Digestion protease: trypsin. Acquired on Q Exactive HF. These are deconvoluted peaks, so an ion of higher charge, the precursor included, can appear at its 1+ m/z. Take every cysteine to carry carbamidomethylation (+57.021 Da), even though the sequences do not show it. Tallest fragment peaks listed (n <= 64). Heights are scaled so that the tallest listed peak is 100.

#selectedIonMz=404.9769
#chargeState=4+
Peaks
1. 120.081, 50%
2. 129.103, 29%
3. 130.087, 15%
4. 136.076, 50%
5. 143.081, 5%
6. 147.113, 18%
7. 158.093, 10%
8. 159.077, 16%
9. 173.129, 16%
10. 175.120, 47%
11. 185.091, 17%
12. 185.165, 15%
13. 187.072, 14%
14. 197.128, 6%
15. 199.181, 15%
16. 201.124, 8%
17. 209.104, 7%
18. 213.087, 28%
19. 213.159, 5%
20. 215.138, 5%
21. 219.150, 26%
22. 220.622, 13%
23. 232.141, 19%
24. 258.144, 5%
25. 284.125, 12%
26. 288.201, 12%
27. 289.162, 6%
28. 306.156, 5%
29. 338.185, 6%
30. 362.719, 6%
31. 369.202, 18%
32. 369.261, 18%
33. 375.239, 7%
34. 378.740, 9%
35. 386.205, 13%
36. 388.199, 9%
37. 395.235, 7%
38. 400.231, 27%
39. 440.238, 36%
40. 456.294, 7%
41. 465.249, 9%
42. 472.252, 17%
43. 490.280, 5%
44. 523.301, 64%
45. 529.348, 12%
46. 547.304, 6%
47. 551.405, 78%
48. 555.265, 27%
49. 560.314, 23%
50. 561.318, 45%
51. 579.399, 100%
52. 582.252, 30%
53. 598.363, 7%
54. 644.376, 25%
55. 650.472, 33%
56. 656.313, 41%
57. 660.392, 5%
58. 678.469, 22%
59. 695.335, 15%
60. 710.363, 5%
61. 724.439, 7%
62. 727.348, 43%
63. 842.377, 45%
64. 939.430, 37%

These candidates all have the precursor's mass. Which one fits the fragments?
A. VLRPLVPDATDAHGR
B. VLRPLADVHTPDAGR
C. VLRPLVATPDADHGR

A, sequence VLRPLVPDATDAHGR. b and y ions with a match: 14 for A, 5 for B and 9 for C.

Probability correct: 99%
Peak labels: {"175.120": "y1", "232.141": "y2", "369.202": "y3", "440.238": "y4", "220.622": "y4++", "555.265": "y5", "656.313": "y6", "727.348": "y7", "842.377": "y8", "939.430": "y9", "213.159": "b2", "369.261": "b3", "579.399": "b5", "678.469": "b6", "158.093": "y1-NH3", "185.165": "a2", "551.405": "a5", "650.472": "a6", "159.077": "DA-CO internal", "185.091": "PD-CO internal", "187.072": "DA internal", "197.128": "VP internal", "209.104": "AH internal", "213.087": "PD internal", "284.125": "PDA internal"}